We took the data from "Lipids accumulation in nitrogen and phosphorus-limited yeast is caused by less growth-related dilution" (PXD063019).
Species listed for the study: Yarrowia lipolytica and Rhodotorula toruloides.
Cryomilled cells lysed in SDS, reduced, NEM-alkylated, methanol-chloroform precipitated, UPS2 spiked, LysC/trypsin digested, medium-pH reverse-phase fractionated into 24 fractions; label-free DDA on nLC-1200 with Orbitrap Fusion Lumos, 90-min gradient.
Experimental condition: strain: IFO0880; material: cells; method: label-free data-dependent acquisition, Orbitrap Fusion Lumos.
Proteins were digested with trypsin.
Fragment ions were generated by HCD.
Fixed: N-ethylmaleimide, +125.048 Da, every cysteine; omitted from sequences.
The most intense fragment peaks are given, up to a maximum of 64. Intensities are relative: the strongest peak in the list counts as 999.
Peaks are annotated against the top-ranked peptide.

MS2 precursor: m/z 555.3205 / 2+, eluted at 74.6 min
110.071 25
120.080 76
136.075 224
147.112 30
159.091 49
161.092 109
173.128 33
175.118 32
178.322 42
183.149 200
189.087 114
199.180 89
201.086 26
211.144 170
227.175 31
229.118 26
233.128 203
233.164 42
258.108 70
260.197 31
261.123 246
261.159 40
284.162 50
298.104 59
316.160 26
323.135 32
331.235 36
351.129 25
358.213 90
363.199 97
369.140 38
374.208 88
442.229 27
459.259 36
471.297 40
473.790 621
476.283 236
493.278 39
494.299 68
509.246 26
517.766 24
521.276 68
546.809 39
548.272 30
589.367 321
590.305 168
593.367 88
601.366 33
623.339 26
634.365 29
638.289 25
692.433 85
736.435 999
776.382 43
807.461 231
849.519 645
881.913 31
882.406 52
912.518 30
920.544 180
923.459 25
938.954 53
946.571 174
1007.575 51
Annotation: 175.118 = y1 +R, 363.199 = y3 +ST, 476.283 = y4 +L, 589.367 = y5 +I, 736.435 = y6 +F, 849.519 = y7 +I, 946.571 = y8 +P, 473.790 = y8++, 261.123 = b2 +YP, 374.208 = b3 +I, 521.276 = b4 +F, 634.365 = b5 +I, 459.259 = y4-NH3, 233.128 = a2, 493.278 = a4, 546.809 = parent-NH3++, 161.092 = internal-ST-CO, 183.149 = internal-PI-CO, 189.087 = internal-ST, 199.180 = internal-IL-CO, 211.144 = internal-PI, 227.175 = internal-IL, 233.164 = internal-IF-CO, 261.159 = internal-IF, 358.213 = internal-PIF, 471.297 = internal-PIFI, 120.080 = F immonium, 136.075 = Y immonium
Proposed peptide: YPIFILSTR
Posterior probability: 0.99
PTMs: none
Monoisotopic mass: 1108.6281 Da
Precursor neutral mass: 1108.626 Da